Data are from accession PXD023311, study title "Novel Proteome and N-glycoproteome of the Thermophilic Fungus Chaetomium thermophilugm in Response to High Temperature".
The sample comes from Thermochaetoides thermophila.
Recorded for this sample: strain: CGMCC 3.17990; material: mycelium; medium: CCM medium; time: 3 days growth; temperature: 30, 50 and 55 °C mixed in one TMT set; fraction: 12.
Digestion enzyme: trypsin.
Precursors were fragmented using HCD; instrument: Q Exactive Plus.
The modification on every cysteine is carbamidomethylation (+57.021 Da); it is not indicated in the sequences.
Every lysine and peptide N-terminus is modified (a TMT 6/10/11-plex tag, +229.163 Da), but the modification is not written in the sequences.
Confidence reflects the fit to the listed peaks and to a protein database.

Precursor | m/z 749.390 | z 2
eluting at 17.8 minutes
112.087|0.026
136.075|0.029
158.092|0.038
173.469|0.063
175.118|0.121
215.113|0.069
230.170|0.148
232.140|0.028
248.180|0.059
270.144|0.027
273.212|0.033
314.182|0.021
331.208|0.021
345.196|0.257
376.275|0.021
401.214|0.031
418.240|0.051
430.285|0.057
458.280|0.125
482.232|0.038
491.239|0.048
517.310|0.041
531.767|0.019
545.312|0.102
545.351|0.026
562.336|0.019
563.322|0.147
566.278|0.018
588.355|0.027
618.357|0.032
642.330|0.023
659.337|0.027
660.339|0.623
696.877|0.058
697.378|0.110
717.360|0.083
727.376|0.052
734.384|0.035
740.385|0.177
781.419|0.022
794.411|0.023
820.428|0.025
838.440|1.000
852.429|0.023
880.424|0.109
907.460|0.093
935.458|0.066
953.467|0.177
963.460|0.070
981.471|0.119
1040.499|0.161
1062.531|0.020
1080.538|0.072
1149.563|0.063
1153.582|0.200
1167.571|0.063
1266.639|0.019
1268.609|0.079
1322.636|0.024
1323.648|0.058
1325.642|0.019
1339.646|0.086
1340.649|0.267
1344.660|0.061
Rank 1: DLSN[Deamidated]GYTVSVGR, 0.99
Chemical formula: C61[13C]4H105N16[15N]O23 | Matched intensity: 75% | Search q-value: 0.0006 | Taxon: Chaetomium thermophilum | Neutral mass: 1496.765 Da | Residues the ladder does not order: none
Ions assigned: 112.09 is immonium R-17 | 136.08 is immonium Y | 158.09 is y1-17 | 175.12 is y1 | 215.11 is y2-17 | 230.17 is intact tag | 232.14 is y2 | 314.18 is y3-17 | 331.21 is y3 | 345.20 is b1 | 401.21 is y4-17 | 418.24 is y4 | 430.29 is a2 | 458.28 is b2 | 517.31 is y5 | 545.31 is b3 | 618.36 is y6 | 642.33 is b4-18 | 660.34 is b4 | 717.36 is b5 | 740.39 is precursor-18^2 | 781.42 is y7 | 820.43 is y8-18 | 838.44 is y8 | 852.43 is a6 | 880.42 is b6 | 935.46 is y9-18 | 953.47 is y9 | 963.46 is b7-18 | 981.47 is b7 | 1040.50 is y10 | 1062.53 is b8-18 | 1080.54 is b8 | 1149.56 is b9-18 | 1153.58 is y11 | 1167.57 is b9 | 1266.64 is b10 | 1323.65 is b11